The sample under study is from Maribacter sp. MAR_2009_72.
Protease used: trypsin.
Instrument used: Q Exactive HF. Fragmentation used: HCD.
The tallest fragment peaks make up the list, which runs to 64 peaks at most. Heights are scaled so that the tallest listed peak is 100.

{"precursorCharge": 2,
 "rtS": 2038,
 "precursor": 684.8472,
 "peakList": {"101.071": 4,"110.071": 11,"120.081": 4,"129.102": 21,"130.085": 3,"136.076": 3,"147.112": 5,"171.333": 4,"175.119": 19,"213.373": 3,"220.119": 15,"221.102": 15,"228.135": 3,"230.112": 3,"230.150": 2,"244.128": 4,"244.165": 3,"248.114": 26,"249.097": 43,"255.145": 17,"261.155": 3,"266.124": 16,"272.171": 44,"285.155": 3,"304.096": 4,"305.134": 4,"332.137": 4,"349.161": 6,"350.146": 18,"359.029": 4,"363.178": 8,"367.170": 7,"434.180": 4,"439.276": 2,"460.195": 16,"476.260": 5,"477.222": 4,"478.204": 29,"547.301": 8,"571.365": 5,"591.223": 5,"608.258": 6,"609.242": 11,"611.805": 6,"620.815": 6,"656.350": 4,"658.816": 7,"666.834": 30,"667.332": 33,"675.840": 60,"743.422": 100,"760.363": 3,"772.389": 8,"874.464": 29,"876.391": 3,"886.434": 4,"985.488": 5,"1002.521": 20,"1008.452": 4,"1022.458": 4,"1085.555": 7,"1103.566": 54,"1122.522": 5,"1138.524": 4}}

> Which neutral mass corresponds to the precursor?
1367.680 Da, where the mass equals 2 times (m/z − 1.00728).

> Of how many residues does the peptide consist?
12 residues.

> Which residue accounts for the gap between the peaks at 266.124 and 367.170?
The gap is 101.046, which matches threonine (T), residue mass 101.048.

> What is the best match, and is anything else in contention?
1) QHTQMPVALGMR - 99%

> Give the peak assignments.
101.071 -> a1+; 110.071 -> immonium H; 175.119 -> y1+; 230.112 -> int TQ; 248.114 -> b2-H2O+; 249.097 -> b2-NH3+; 266.124 -> b2+; 349.161 -> b3-H2O+; 350.146 -> b3-NH3+; 363.178 -> y3+; 367.170 -> b3+; 476.260 -> y4+; 477.222 -> b4-H2O+; 478.204 -> b4-NH3+; 547.301 -> y5+; 608.258 -> b5-H2O+; 609.242 -> b5-NH3+; 611.805 -> y11-H2O++; 620.815 -> y11++; 675.840 -> prec-H2O++; 743.422 -> y7+; 874.464 -> y8+; 876.391 -> b8-NH3+; 985.488 -> y9-NH3+; 1002.521 -> y9+; 1085.555 -> y10-H2O+; 1103.566 -> y10+